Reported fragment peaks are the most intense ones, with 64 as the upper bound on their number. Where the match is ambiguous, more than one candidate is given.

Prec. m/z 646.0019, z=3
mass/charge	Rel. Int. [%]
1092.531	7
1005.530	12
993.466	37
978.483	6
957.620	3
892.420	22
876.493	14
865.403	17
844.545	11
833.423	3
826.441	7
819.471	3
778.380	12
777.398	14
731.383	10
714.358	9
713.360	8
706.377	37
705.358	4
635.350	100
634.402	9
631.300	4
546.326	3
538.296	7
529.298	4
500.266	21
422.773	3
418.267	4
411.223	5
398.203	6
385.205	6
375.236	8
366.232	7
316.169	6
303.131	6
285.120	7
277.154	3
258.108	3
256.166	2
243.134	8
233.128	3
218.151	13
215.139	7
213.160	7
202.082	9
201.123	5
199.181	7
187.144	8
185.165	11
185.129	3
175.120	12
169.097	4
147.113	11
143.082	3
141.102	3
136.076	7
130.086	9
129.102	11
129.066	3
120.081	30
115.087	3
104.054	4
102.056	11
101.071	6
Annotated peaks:
147.113  y1
218.151  y2
418.267  y4
546.326  y5
777.398  y7
892.420  y8
993.466  y9
1092.531  y10
202.082  b2
303.131  b3
529.298  b5
731.383  b7
129.102  y1-H2O
130.086  y1-NH3
201.123  y2-NH3
285.120  b3-H2O
398.203  b4-H2O
713.360  b7-H2O
714.358  b7-NH3
826.441  b8-H2O
316.169  int. LMA
101.071  Imm-Q
104.054  Imm-M
Matches:
- SNTILMALVTDAC(cam)QSIAK 0.99
Modified residues: carbamidomethylation on C13; Elemental formula: C81H142N22O28S2; Calculated mass: 1934.9805 Da; Precursor mass error: +1.7 ppm; Matched intensity: 34%; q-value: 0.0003; From protein: Leucine-rich repeat protein (LRRP) (Tb11.01.0680, Q384D3); Protein positions: 316-333; Precursor neutral mass: 1934.984 Da; Order taken from the database: S1-N2, M6-A7, A12-C13, S15-I16

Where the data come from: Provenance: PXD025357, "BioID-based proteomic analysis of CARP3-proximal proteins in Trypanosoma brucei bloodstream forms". Organism of origin: Trypanosoma brucei. Conditions of this sample: material: cells; time: bloodstream form. Peptides were produced with trypsin as the protease. Spectra from Q Exactive. Fragments with a clear isotope pattern were recalculated as singly charged ions.